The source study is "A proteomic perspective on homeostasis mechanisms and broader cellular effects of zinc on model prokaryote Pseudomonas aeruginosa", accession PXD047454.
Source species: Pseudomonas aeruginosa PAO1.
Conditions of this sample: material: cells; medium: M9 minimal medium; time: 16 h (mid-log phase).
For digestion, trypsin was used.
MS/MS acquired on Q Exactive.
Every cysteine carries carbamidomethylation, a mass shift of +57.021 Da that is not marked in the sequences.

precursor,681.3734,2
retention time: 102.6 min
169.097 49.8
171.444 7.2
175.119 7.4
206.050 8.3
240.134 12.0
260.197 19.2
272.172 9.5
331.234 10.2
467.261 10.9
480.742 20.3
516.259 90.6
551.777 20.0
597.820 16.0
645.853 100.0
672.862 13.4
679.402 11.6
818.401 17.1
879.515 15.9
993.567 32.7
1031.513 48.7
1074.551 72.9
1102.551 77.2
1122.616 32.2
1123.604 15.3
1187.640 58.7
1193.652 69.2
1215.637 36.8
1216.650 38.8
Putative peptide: unidentified
Neutral mass: 1360.732 Da